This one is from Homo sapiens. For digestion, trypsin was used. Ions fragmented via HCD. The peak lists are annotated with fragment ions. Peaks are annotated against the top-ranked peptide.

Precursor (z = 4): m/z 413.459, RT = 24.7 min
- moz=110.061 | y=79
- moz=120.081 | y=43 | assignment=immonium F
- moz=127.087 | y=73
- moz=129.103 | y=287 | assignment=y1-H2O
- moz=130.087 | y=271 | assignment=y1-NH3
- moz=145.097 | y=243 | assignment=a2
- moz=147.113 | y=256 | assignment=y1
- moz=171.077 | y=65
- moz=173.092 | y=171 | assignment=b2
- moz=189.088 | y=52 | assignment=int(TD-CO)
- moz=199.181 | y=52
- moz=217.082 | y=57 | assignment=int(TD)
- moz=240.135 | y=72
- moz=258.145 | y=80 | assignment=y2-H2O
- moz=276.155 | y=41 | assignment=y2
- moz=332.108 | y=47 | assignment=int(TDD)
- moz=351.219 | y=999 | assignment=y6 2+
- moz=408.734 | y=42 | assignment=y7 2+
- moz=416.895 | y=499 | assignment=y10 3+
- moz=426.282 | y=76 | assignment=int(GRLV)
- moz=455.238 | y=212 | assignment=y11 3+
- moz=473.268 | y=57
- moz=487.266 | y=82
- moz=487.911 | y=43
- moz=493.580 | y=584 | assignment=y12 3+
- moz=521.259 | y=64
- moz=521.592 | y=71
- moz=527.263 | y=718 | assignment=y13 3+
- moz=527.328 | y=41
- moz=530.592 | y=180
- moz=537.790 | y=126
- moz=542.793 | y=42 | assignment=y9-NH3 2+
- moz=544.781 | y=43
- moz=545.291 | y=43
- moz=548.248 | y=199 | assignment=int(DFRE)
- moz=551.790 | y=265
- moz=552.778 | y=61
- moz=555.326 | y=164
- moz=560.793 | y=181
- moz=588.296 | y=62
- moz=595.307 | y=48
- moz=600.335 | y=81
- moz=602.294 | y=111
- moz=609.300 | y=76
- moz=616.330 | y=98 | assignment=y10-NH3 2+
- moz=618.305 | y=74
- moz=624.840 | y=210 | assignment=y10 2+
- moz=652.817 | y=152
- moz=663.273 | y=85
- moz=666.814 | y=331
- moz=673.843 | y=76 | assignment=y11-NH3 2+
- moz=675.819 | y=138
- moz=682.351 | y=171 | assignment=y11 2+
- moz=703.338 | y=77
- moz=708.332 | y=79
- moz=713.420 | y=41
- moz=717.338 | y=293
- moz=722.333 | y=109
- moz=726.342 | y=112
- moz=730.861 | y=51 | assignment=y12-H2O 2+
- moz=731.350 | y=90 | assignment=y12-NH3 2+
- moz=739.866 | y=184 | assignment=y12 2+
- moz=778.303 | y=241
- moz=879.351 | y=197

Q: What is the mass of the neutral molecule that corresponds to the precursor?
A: From (m/z − 1.00728) × 4 we get 1649.807 Da.

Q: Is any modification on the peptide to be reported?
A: None to report.

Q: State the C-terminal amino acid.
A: Lysine, K.

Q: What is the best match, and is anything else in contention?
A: {"ATDDFREDGRLVEK": "99%"}

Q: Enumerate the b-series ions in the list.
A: b2.

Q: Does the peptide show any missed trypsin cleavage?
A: 2, on the C-terminal side of R6 and R10.